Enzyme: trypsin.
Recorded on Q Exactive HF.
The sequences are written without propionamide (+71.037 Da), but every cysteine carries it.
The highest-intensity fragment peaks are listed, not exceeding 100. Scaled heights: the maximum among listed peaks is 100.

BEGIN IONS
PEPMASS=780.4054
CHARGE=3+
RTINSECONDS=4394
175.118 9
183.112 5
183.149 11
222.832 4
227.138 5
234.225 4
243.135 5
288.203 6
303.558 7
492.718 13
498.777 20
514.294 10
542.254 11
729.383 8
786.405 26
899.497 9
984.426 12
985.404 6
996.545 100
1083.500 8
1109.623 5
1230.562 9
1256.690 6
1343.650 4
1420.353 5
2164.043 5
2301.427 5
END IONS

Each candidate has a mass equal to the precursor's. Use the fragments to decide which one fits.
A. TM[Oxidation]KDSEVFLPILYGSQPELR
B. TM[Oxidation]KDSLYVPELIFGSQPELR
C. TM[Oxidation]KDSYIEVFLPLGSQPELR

TM[Oxidation]KDSYIEVFLPLGSQPELR, choice C.

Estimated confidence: 99%
Interpreted peaks:
175.118 → y1+
243.135 → internal IE
288.203 → y2+
492.718 → b8++
498.777 → y9++
514.294 → y4+
542.254 → b9++
729.383 → y6+
786.405 → y7+
899.497 → y8+
984.426 → b8+
996.545 → y9+
1083.500 → b9+
1109.623 → y10+
1230.562 → b10+
1256.690 → y11+
1343.650 → b11+